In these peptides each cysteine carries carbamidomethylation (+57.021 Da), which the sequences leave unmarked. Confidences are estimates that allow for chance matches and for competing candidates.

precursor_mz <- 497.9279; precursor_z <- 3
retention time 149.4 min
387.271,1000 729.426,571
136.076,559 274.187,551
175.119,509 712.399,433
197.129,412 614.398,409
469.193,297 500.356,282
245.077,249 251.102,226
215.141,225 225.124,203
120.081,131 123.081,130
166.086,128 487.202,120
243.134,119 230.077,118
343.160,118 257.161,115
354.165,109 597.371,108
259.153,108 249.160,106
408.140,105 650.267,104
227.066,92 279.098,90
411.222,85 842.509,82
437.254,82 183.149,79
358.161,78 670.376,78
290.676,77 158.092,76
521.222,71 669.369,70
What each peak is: y1 (175.119) | y2 (274.187) | y3 (387.271) | y4 (500.356) | y5 (614.398) | y6 (729.426) | y7 (842.509) | b2 (243.134) | b4 (487.202) | b5 (650.267) | y1-NH3 (158.092) | y2-NH3 (257.161) | y5-NH3 (597.371) | y6-NH3 (712.399) | b2-H2O (225.124) | b3-H2O (354.165) | b4-H2O (469.193) | a2 (215.141) | int(ED-H2O) (227.066) | int(DN) (230.077) | int(ED) (245.077) | int(DY-CO) (251.102) | int(DY) (279.098) | int(IDN) (343.160) | int(LED) (358.161) | int(EDY) (408.140) | int(LEDY) (521.222) | imm(Y) (136.076)
ID: ELEDYIDNLLVR (near certain, 99%)
Mods: none; Chemical formula: C66H106N16O23; Error: +0.1 ppm; Intensity explained: 83%; Cleavages seen: 9 of 11; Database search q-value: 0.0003; Observed mass: 1490.762 Da; Residues the ladder does not order: E1-L2, E3-D4

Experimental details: The specimen is from Mus musculus. Sample conditions: strain: Pkd1 flox/flox; Pax8rtTA; TetOCre; material: primary kidney cell culture; extract: anti-Anks3 immunoprecipitate, 75 kDa gel band. Proteins were digested with trypsin. Which instrument? Q Exactive Plus.